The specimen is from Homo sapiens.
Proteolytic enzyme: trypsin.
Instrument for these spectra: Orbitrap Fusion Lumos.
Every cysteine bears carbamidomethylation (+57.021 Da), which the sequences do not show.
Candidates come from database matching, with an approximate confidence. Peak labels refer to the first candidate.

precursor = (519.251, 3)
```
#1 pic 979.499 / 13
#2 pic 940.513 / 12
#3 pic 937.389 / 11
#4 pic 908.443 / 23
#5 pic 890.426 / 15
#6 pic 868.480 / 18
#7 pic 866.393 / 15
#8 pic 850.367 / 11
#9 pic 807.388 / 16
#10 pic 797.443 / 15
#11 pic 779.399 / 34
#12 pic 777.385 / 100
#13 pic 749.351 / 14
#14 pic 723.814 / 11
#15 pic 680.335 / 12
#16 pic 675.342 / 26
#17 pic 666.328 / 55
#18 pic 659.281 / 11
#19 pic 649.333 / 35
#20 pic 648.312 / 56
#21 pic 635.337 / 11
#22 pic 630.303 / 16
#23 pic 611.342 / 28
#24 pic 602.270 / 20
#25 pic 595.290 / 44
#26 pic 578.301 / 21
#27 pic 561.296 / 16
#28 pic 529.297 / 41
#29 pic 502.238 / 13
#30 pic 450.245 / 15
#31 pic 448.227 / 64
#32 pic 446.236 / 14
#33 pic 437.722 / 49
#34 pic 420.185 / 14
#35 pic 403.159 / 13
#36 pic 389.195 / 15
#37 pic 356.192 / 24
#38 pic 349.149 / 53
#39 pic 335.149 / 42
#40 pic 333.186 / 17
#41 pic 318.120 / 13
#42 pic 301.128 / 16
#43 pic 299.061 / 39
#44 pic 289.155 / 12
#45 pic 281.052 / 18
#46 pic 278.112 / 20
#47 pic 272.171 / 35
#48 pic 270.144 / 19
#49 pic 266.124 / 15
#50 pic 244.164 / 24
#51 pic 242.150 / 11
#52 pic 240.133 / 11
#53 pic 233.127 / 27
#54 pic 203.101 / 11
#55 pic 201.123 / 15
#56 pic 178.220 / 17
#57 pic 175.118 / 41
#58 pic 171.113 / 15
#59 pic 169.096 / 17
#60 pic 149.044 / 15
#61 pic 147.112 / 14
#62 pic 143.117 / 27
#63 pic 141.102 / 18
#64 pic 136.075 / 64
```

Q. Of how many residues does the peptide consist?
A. Its length is 13 residues.

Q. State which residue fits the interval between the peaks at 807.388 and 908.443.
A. The gap amounts to 101.055; the matching residue is threonine (T) at residue mass 101.048.

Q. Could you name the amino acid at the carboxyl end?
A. Residue: arginine (R).

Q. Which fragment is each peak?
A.
136.075	imm. Y
175.118	y1+
318.120	y2-NH3+
335.149	y2+
448.227	y3+
502.238	y4-NH3+
630.303	y5-H2O+
635.337	b5+
648.312	y5+
675.342	b6-NH3+
749.351	y6+
807.388	b7+
890.426	b8-H2O+
908.443	b8+

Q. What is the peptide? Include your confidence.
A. IKETYGDTEAICR
P(correct): 0.99
Apparently also in the isolation window: HQALQAEIAGHEPR [z=3] - b2+ 266.124, y2+ 272.171, b4+ 450.245, b5+ 578.301, y5+ 595.290, y6+ 666.328, y9+ 979.499